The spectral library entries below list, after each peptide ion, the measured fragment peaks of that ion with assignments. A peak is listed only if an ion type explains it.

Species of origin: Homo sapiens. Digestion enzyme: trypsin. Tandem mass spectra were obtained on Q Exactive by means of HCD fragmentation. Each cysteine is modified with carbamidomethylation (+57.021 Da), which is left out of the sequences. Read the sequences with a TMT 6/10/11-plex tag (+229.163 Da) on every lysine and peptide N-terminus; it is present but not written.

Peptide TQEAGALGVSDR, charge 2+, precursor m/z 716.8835
112.087; 78 "imm(R-NH3)"
158.092; 166 "y1-NH3"
175.119; 999 "y1"
230.171; 544 "cleaved tag"
273.120; 139 "y2-NH3"
290.146; 81 "y2"
303.224; 167 "a1"
331.219; 201 "b1"
360.152; 229 "y3-NH3"
377.178; 83 "y3"
459.278; 156 "b2"
533.269; 131 "y5"
560.327; 148 "a3"
588.321; 271 "b3"
646.352; 80 "y6"
659.358; 167 "b4"
707.880; 336 "precursor-H2O^2"
759.422; 165 "a6"
774.411; 151 "y8"
787.417; 687 "b6"
845.449; 396 "y9"
872.507; 74 "a7"
900.501; 271 "b7"
957.522; 566 "b8"
974.491; 201 "y10"
1056.589; 154 "b9"
1102.549; 203 "y11"
1258.645; 176 "b11"
Reliability: 0.99

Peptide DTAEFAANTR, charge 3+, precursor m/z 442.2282
102.055; 105 "imm(E)"
120.081; 999 "imm(F)"
158.092; 100 "y1-NH3"
175.119; 201 "y1"
186.087; 38 "AN internal"
191.118; 68 "FA-CO internal"
216.098; 37 "NT internal"
219.113; 43 "FA internal"
230.170; 150 "cleaved tag"
259.140; 75 "y2-NH3"
276.167; 47 "y2"
345.197; 202 "b1"
373.183; 98 "y3-NH3"
390.210; 207 "y3"
418.250; 198 "a2"
428.234; 66 "b2-H2O"
444.221; 60 "y4-NH3"
446.245; 454 "b2"
461.247; 565 "y4"
489.288; 215 "a3"
499.271; 53 "b3-H2O"
517.283; 554 "b3"
532.284; 547 "y5"
618.331; 333 "a4"
646.326; 790 "b4"
679.353; 185 "y6"
765.399; 63 "a5"
793.395; 117 "b5"
Reliability: 0.99